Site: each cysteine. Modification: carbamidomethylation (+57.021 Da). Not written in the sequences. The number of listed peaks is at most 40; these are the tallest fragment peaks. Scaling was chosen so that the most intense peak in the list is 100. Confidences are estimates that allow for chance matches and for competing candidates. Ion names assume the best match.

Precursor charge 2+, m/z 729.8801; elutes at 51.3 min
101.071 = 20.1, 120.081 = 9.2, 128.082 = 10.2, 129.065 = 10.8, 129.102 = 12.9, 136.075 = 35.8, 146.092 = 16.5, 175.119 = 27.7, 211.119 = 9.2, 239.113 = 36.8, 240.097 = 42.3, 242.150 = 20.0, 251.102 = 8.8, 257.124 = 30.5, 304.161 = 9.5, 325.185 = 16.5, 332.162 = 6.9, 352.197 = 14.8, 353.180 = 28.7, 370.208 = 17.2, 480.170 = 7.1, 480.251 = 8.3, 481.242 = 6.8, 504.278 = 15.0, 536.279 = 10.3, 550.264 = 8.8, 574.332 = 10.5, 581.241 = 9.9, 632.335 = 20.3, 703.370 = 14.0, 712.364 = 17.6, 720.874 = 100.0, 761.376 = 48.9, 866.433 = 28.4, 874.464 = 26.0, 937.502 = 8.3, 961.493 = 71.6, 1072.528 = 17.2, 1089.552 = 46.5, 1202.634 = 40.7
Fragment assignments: y1 at 175.119, y2 at 304.161, y4 at 504.278, y5 at 632.335, y6 at 761.376, y7 at 874.464, y8 at 961.493, y9 at 1089.552, y10 at 1202.634, b2 at 257.124, b3 at 370.208, y9-NH3 at 1072.528, y9-H2O^2 at 536.279, b2-H2O at 239.113, b2-NH3 at 240.097, b3-H2O at 352.197, b3-NH3 at 353.180, b4-H2O at 480.251, a1 at 101.071, p-H2O^2 at 720.874, internal QI at 242.150
Putative IDs: {"QQIQSIQ[+0.9840]QSIER": "very high"}
PTMs: deamidation on Q7 | Theoretical neutral mass: 1457.7474 Da | Precursor mass error: -1.2 ppm | From protein: NHP2-like protein 1 (SNU13, P55769) | Precursor neutral mass: 1457.746 Da | Stretches of unproven order: S9-I10

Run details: This sample is of Homo sapiens origin. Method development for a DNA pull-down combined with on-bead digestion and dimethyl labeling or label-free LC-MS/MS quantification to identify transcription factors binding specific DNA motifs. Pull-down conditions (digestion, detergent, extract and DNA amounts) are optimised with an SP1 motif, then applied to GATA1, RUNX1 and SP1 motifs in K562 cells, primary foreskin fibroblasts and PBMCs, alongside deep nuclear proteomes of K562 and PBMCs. Experimental condition: method: label-free. Enzyme used for proteolysis: trypsin. Method used for fragmentation: HCD.